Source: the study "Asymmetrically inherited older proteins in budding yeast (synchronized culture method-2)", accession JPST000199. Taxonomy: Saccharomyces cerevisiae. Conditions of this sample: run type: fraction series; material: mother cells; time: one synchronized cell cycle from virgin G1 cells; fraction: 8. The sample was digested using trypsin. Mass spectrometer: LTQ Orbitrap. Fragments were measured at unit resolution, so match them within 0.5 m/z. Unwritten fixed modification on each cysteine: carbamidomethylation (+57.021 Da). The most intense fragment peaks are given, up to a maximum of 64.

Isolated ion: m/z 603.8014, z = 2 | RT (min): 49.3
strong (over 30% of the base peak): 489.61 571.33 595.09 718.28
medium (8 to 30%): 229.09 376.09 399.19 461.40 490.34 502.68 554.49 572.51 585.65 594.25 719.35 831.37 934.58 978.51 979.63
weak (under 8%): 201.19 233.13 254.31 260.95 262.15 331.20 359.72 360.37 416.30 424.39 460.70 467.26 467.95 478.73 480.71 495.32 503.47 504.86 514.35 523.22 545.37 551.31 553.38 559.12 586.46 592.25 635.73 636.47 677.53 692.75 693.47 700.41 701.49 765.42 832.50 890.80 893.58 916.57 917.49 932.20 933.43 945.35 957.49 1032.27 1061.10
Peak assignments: [(262.15, "y2"), (399.19, "y3"), (514.35, "y4"), (571.33, "y5"), (718.28, "y6"), (359.72, "y6^2"), (831.37, "y7"), (416.30, "y7^2"), (978.51, "y8"), (489.61, "y8^2"), (554.49, "y9^2"), (229.09, "b2"), (376.09, "b3"), (945.35, "b8"), (201.19, "a2"), (461.40, "a4"), (595.09, "p-H2O^2"), (572.51, "y5+i"), (719.35, "y6+i"), (832.50, "y7+i"), (979.63, "y8+i")]
Suggested sequence: VEFIFGDHSR - almost certain, 99%
Modified residues: none; Error: +4.4 ppm; Explained intensity: 72%; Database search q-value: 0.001; From protein: Probable dipeptidyl peptidase 3 (YOL057W, Q08225); Location: 253-262; Species: Saccharomyces cerevisiae